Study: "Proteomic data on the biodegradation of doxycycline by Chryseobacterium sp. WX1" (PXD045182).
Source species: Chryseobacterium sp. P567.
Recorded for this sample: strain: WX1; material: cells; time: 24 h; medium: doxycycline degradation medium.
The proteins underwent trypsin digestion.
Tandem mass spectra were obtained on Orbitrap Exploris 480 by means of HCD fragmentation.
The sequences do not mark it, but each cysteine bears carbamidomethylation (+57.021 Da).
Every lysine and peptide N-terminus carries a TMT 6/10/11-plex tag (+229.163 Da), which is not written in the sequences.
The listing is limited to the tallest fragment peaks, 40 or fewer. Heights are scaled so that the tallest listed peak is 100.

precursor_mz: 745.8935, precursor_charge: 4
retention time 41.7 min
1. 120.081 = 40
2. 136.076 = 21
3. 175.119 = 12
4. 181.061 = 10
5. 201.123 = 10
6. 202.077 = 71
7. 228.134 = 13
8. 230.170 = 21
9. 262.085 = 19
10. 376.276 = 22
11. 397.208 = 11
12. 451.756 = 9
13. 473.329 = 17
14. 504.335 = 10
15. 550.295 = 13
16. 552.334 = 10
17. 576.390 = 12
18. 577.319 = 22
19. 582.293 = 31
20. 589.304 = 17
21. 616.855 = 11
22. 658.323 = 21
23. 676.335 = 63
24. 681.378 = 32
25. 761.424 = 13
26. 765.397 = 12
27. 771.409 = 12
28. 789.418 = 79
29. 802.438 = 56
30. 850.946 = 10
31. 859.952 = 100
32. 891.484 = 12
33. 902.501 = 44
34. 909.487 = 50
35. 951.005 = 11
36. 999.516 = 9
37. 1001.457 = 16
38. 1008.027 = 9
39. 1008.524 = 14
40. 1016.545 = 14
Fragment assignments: {"175.12": "y1+ +R", "552.33": "y7++", "616.86": "y8++ +E", "681.38": "y9++ +E", "802.44": "y11++ +LE", "859.95": "y12++ +D", "909.49": "y13++ +V", "589.30": "b3+ +ETE", "676.34": "b4+ +S", "789.42": "b5+ +L", "902.50": "b6+ +L", "1016.55": "b7+ +N", "850.95": "y12-H2O++", "658.32": "b4-H2O+", "771.41": "b5-H2O+", "999.52": "b7-NH3+", "761.42": "a5+", "201.12": "internal SL", "228.13": "internal LN", "262.09": "internal NM(+15.99)", "230.17": "tag ion"}
Possible identities:
1) ETESLLNM(+15.99)VDLEEETIEEVKR - almost certain
Mass error: +2.8 ppm; Bond coverage: 12 of 20; Protein: Transcription termination/antitermination protein NusA (nusA, A0A1Z3W725); Position in protein: 383-403; Precursor neutral mass: 2979.545 Da; Stretches of unproven order: E1-E3, L11-E12, T15-K20